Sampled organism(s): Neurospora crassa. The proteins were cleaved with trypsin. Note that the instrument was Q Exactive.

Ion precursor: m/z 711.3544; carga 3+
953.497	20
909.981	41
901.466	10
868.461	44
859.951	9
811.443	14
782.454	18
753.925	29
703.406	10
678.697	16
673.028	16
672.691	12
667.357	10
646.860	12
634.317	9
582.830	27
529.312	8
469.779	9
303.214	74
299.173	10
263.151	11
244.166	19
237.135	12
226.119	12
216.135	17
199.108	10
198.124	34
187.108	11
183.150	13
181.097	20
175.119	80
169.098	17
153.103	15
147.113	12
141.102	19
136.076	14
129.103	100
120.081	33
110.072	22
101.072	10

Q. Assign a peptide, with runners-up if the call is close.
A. KST[+79.9663]NDTIQPERPGVPEKR
Match confidence: 98%
Runners-up: none

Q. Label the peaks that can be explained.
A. 175.12 (y1) | 303.21 (y2) | 868.46 (y15(2+)) | 909.98 (y16-H3PO4(2+)) | 198.12 (b2-H2O) | 753.93 (y13(2+)) | 582.83 (y10(2+)) | 953.50 (y17-H3PO4(2+)) | 782.45 (y7) | 216.14 (b2) | 678.70 (p-H3PO4(3+)) | 811.44 (y14(2+)) | 646.86 (y11(2+)) | 226.12 (int(QP)) | 703.41 (y12(2+)) | 199.11 (b2-NH3) | 299.17 (b3-H3PO4) | 101.07 (imm Q) | 859.95 (y15-NH3(2+)) | 469.78 (y8(2+)) | 529.31 (y4)

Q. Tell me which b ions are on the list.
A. b2.